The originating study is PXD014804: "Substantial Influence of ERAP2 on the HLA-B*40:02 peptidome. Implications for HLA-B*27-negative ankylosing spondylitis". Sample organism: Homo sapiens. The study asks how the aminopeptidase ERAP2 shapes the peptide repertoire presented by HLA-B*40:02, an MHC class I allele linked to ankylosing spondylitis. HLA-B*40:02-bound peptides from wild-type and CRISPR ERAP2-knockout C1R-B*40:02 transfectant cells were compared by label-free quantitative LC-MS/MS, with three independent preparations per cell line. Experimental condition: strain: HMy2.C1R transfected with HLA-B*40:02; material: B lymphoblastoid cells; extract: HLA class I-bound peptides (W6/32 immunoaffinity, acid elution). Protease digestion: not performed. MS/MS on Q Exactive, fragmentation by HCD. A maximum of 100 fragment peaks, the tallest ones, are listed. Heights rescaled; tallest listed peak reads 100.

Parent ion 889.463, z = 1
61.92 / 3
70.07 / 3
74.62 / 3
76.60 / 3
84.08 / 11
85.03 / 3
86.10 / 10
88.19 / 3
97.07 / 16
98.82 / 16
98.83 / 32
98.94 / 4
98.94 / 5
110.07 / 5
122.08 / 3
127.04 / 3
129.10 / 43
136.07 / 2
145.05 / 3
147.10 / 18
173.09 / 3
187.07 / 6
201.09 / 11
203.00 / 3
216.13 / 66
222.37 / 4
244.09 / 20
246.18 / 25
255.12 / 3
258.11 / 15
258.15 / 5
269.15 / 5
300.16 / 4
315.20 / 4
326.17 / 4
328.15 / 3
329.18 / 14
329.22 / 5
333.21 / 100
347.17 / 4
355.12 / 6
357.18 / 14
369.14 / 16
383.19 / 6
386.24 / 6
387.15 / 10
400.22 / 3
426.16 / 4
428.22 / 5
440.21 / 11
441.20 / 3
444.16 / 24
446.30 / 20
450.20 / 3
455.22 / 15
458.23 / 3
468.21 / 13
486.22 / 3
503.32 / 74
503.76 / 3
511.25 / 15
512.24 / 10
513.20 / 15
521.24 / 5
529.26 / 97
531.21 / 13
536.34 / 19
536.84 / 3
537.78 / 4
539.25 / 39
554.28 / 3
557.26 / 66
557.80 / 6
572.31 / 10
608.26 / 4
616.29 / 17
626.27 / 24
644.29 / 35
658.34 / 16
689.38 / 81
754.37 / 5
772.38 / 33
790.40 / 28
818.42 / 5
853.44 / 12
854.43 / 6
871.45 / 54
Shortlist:
1. AEGEGISKV, almost certain
Bond coverage: 8 of 8 | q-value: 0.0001 | From protein: Dedicator of cytokinesis protein 8 (DOCK8, Q8NF50)
Ion assignments: 84.08 is imm(K-NH3); 86.10 is imm(L/I); 173.09 is a(2); 187.07 is internal EG; 201.09 is b(2); 216.13 is internal SK; 244.09 is internal GEG; 246.18 is y(2); 258.11 is b(3); 258.15 is internal GIS; 300.16 is internal EGI; 315.20 is y(3)-H2O; 329.22 is internal ISK; 333.21 is y(3); 357.18 is internal GEGI; 369.14 is b(4)-H2O; 386.24 is internal GISK; 387.15 is b(4); 426.16 is b(5)-H2O; 446.30 is y(4); 503.32 is y(5); 529.26 is a(6); 539.25 is b(6)-H2O; 557.26 is b(6); 616.29 is a(7); 626.27 is b(7)-H2O; 644.29 is b(7); 689.38 is y(7); 754.37 is b(8)-H2O; 772.38 is b(8); 818.42 is y(8); 871.45 is precursor-H2O